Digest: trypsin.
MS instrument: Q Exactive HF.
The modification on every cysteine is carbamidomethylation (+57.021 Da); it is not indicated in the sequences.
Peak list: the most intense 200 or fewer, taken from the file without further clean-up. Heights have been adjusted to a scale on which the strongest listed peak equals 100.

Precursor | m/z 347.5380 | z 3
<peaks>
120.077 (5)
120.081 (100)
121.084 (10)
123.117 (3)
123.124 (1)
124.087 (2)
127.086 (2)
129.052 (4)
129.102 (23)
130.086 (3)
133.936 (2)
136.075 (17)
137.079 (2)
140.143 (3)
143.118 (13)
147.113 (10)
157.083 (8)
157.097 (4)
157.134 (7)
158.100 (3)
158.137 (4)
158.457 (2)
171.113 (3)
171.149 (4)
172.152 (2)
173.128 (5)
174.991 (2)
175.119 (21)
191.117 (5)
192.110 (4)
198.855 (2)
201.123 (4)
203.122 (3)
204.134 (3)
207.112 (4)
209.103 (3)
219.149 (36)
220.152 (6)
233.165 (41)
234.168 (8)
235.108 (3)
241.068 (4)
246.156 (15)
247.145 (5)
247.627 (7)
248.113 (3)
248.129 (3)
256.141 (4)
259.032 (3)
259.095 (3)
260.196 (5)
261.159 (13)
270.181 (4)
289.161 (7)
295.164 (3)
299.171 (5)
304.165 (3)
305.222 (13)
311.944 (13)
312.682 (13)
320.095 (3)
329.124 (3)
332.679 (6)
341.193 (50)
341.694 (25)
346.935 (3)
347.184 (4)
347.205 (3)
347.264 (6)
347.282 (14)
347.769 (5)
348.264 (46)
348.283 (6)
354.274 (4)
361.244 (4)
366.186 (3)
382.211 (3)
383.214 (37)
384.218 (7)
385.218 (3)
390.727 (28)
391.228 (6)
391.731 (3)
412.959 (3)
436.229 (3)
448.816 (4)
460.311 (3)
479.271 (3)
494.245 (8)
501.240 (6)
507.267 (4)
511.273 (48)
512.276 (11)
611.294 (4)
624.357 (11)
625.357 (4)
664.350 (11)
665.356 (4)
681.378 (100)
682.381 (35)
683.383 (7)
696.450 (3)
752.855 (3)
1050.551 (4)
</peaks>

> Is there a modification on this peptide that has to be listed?
Modifications to report: none.

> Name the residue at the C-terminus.
Arginine (R)

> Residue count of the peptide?
9 residues in total.

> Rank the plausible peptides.
LFVGLQHAR, 0.99

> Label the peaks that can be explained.
m/z 120.08: F immonium
m/z 121.08: F immonium M+1
m/z 129.10: int(VG-CO)
m/z 143.12: int(GL-CO)
m/z 157.10: int(VG)
m/z 171.11: int(GL)
m/z 175.12: y(1)
m/z 192.11: y(3)^2+
m/z 209.10: int(HA)
m/z 219.15: int(FV-CO)
m/z 220.15: int(FV-CO) M+1
m/z 233.17: a(2)
m/z 234.17: a(2) M+1
m/z 246.16: y(2)
m/z 247.15: int(FV)
m/z 247.63: y(4)-NH3^2+
m/z 248.13: y(4)-NH3^2+ M+1
m/z 256.14: y(4)^2+
m/z 261.16: b(2)
m/z 270.18: int(VGL)
m/z 299.17: int(GLQ)
m/z 304.17: y(5)-NH3^2+
m/z 312.68: y(5)^2+
m/z 332.68: y(6)-NH3^2+
m/z 341.19: y(6)^2+
m/z 341.69: y(6)^2+ M+1
m/z 366.19: y(3)-NH3
m/z 382.21: y(7)-NH3^2+
m/z 383.21: y(3)
m/z 384.22: y(3) M+1
m/z 385.22: y(3) M+2
m/z 390.73: y(7)^2+
m/z 391.23: y(7)^2+ M+1
m/z 391.73: y(7)^2+ M+2
m/z 436.23: int(GLQH)
m/z 494.25: y(4)-NH3
m/z 511.27: y(4)
m/z 512.28: y(4) M+1
m/z 624.36: y(5)
m/z 625.36: y(5) M+1
m/z 664.35: y(6)-NH3
m/z 665.36: y(6)-NH3 M+1
m/z 681.38: y(6)
m/z 682.38: y(6) M+1
m/z 683.38: y(6) M+2